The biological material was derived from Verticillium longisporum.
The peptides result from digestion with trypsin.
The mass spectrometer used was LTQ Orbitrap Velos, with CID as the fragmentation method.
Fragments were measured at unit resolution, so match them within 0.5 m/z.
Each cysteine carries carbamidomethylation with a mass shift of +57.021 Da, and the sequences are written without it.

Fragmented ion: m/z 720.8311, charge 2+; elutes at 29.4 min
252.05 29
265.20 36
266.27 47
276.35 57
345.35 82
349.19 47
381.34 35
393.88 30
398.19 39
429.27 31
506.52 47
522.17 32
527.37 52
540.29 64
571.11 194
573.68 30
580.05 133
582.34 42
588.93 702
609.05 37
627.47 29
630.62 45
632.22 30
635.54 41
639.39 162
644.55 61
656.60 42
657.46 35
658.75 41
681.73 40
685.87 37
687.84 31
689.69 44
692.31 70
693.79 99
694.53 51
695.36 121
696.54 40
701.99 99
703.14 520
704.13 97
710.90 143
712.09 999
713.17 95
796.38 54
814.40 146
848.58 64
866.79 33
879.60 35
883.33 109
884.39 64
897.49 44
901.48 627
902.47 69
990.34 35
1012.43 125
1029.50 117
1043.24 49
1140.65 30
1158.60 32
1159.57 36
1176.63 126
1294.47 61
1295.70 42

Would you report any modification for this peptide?
No reportable modification.

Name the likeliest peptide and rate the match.
YTFQSTWENHK
P(correct): 99%
Other contenders: none in contention

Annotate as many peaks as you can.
{"712.09": "p-H2O^2+", "588.93": "y9^2+", "901.48": "y7", "639.39": "y10^2+", "814.40": "y6", "580.05": "y9-H2O^2+", "1176.63": "y9", "1012.43": "y8-NH3", "695.36": "y5-H2O", "1029.50": "y8", "883.33": "y7-H2O", "902.47": "y7 M+1", "540.29": "b4", "1294.47": "b10", "796.38": "y6-H2O", "527.37": "y4", "266.27": "y2-H2O", "897.49": "b7-NH3", "696.54": "y5-H2O M+1", "398.19": "y3", "1159.57": "y9-NH3", "265.20": "b2", "522.17": "b4-H2O", "1158.60": "y9-H2O"}

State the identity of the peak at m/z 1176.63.
m/z 1176.63 is y9: the last 9 residues (FQSTWENHK), charge 1+.